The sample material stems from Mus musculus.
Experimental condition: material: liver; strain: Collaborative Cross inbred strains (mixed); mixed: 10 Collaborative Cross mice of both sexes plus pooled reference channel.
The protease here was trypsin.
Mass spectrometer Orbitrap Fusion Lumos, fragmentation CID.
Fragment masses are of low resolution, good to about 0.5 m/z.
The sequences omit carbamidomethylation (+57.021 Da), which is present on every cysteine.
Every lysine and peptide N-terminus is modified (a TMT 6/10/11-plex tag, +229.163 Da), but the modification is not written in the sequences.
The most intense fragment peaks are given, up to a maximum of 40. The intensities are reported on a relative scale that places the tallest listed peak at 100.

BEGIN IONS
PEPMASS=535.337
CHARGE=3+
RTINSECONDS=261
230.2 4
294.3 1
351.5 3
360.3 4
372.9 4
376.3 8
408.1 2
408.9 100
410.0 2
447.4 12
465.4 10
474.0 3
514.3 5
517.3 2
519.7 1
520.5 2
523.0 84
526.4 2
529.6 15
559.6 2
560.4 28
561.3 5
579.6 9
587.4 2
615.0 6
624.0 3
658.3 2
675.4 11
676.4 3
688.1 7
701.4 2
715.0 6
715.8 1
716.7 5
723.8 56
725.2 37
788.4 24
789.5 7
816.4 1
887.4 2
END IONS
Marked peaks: {"376.3": "y1", "447.4": "y2", "560.4": "y3", "675.4": "y4", "408.9": "b3++", "465.4": "b4++", "523.0": "b5++", "579.6": "b6++", "615.0": "b7++", "788.4": "y5 or a3", "529.6": "precursor-H2O+++", "561.3": "y3 13C", "676.4": "y4 13C"}
Best candidate: KNDIDIAK
Confidence: highly likely
Next best: KNDIDLAK - less likely
These differ only by I and L, which have the same mass.
Modifications: only the fixed ones; Chemical formula: C63[13C]12H129N14[15N]3O20; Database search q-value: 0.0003; Measured neutral mass: 1602.989 Da; Residues whose order the peaks leave open: K1-D3